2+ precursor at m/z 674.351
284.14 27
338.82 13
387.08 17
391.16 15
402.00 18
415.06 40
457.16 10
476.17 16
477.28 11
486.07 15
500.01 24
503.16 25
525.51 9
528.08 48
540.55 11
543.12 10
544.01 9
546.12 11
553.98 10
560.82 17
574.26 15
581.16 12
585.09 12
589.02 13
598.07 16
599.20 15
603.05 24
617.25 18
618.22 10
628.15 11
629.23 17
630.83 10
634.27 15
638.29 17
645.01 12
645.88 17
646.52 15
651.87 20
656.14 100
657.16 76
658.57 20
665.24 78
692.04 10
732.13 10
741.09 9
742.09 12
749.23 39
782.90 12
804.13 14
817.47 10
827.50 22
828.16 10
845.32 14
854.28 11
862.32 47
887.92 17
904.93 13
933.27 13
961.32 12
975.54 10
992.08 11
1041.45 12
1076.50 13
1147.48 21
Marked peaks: y3 (402.00), y4 (503.16), y5 (634.27), y6 (749.23), y7 (862.32), y8 (961.32), y9 (1076.50), y10 (1147.48), y10++ (574.26), y11++ (630.83), b4 (387.08), b5 (486.07), b8 (845.32), b6-H2O (581.16), b10-H2O (1041.45), parent-H2O++ (665.24)
Possible peptides:
* SIADVLDMTINR, very strong
PTMs: none | Chemical formula: C56H98N16O20S | Share of listed intensity explained: 29% | Measured neutral mass: 1346.687 Da

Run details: The digesting enzyme was trypsin. Acquired on Orbitrap Fusion Lumos with CID. Fragment masses are of low resolution, good to about 0.5 m/z.